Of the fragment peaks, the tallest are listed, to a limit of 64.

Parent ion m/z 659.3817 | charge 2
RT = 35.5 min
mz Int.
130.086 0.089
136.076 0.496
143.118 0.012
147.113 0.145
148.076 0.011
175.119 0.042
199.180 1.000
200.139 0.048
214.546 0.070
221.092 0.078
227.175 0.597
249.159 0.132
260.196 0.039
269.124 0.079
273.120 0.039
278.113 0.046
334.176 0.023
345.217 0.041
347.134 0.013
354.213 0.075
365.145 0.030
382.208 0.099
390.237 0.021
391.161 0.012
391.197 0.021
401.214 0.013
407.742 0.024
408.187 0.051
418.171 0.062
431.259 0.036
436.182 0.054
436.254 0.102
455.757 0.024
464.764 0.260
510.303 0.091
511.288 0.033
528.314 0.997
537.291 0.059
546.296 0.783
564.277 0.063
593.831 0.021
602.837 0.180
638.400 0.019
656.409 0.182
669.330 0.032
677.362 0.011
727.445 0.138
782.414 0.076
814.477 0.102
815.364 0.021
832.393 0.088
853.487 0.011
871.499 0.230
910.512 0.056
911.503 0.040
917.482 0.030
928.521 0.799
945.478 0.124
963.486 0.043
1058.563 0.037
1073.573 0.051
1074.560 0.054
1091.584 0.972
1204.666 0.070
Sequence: ILYGGSAKPGNIK [0.99]
Theoretical neutral mass: 1316.7452 Da
Precursor error: +2.7 ppm
Intensity explained: 88%
Bonds covered: 11 of 12
Order not shown by the fragments: G10-N11
Peak identities:
199.18  a2
528.31  y5
1091.58  y11
928.52  y10
546.30  y11(2+)
227.18  b2
136.08  immonium Y
464.76  y10(2+)
871.50  y9
656.41  y6
602.84  y12(2+)
147.11  y1
727.45  y7
814.48  y8
436.25  y9(2+)
382.21  internal-PGNI
130.09  y1-NH3
269.12  internal-PGN
221.09  internal-YG
354.21  internal-AKPG
1204.67  y12
537.29  y11-H2O(2+)
910.51  y10-H2O
1074.56  y11-NH3
1073.57  y11-H2O
200.14  internal-AK
278.11  internal-YGG
273.12  internal-GGSA
260.20  y2
1058.56  b11
431.26  y4
511.29  y5-NH3
365.15  internal-YGGS
407.74  y8(2+)
455.76  y10-H2O(2+)
334.18  internal-LYG
390.24  b3
391.20  internal-LYGG
593.83  y12-H2O(2+)
853.49  y9-H2O

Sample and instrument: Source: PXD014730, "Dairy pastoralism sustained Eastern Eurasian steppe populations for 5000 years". Recorded for this sample: organism: Homo sapiens (ancient); material: dental calculus; extract: demineralized, SP3 protein extraction. Cleaved with trypsin. Note that the instrument was Q Exactive.